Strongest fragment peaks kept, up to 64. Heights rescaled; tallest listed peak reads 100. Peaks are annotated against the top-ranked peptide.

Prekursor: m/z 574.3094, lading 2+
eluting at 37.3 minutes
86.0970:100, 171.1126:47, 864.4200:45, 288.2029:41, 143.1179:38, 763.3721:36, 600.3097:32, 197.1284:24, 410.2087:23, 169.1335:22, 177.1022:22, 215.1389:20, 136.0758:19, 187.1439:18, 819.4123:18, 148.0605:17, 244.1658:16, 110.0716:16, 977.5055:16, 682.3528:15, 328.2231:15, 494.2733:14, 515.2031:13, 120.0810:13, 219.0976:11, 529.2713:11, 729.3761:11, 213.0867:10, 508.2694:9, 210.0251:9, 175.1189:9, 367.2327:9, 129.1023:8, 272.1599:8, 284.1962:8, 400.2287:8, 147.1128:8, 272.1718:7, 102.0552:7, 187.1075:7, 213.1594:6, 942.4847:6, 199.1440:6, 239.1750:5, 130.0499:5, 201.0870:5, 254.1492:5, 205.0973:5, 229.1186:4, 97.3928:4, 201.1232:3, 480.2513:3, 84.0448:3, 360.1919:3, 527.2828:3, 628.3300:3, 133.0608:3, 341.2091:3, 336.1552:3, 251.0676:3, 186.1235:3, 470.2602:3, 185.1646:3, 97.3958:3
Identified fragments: y1 (175.1189); y2 (272.1718); y3 (400.2287); y4 (529.2713); y5 (600.3097); y6 (763.3721); y7 (864.4200); y8 (977.5055); b2 (171.1126); b3 (284.1962); y8-H2O++ (480.2513); b4-H2O (367.2327); a2 (143.1179); int(VI-CO) (185.1646); int(IT-CO) (187.1439); int(IT-H2O) (197.1284); int(AE) (201.0870); int(VI) (213.1594); int(IT) (215.1389); int(TYA) (336.1552); imm E-H2O (84.0448); imm L/I (86.0970); imm E (102.0552); imm Y (136.0758)
ID: AVITYAEQPR
Reliability: 0.99
Other possibilities: none found
Modified residues: none
Elemental formula: C51H82N14O16
Calculated mass: 1146.6033 Da
Backbone bonds with an ion: 8 of 9
Organism: Porites lobata
Cleavage: one end was not made by the enzyme
Order not fixed by the main ion series: A1-V2

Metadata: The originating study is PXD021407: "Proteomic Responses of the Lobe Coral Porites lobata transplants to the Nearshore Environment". The sample was sourced from Porites lobata. The sample: material: coral fragment; extract: host S9 post-mitochondrial protein fraction, tryptic digest. Enzyme used for proteolysis: trypsin. Precursors were fragmented using HCD; instrument: Q Exactive.